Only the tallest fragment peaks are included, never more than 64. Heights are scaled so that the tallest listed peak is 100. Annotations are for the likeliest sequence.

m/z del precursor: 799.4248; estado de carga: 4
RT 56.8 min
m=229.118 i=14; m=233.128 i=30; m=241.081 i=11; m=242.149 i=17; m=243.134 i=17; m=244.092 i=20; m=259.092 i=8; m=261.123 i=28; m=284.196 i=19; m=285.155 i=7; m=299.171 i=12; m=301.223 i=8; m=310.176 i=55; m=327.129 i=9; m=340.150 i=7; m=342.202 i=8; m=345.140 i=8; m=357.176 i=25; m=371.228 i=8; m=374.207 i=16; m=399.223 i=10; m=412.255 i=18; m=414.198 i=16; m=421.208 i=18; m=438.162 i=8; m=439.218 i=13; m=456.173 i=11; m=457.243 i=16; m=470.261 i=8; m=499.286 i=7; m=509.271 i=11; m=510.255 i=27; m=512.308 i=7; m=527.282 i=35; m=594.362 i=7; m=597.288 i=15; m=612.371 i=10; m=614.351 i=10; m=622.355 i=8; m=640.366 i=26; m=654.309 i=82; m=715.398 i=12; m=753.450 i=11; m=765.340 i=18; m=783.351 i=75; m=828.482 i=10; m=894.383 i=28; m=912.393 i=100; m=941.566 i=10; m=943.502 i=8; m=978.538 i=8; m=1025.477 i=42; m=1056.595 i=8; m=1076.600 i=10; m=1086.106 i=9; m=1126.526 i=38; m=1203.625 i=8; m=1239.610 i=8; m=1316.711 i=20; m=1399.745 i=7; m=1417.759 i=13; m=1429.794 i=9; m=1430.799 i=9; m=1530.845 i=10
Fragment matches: y8 = 912.393, y6 = 654.309, y7 = 783.351, y2 = 310.176, y9 = 1025.477, y10 = 1126.526, b5 = 527.282, internal PY-CO = 233.128, internal PY = 261.123, y8-H2O = 894.383, y4 = 510.255, b6 = 640.366, internal LQD = 357.176, internal QD = 244.092, b3 = 284.196, b4 = 412.255, y7-H2O = 765.340, y3-H2O = 421.208, internal LQ = 242.149, internal EL = 243.134, internal GLQD = 414.198, internal LPY = 374.207, y5 = 597.288, internal DI = 229.118, y3 = 439.218, internal GLQ = 299.171, b5-H2O = 509.271, b7 = 753.450, internal EE-H2O = 241.081, a6 = 612.371, b19-H2O²⁺ = 1076.600, internal EKI = 371.228, internal EE = 259.092, internal DIL = 342.202, y11 = 1239.610, internal LQDI = 470.261, b17²⁺ = 978.538, b6-H2O = 622.355, internal EGSA = 345.140, a5 = 499.286
Top hit: LGLQDILSDEKIKELPYLTLEEGSAEYK
ID confidence: 99%
Elemental formula: C144H232N32O49; Intensity explained: 80%; Bond coverage: 15 of 27; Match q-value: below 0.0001; Organism: Aliivibrio salmonicida; Observed mass: 3193.670 Da; Order not fixed by the main ion series: L1-L3, S8-Y17, Y27-K28

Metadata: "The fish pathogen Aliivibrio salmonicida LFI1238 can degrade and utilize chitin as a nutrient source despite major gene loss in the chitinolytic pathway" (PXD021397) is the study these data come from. Taxon: Aliivibrio salmonicida LFI1238. Sample details: strain: LFI1238; medium: minimal medium with 1% beta-chitin as sole carbon source; time: mid-exponential phase. Proteins were digested with trypsin. The fragmentation method was HCD, and the measurements were made on Q Exactive.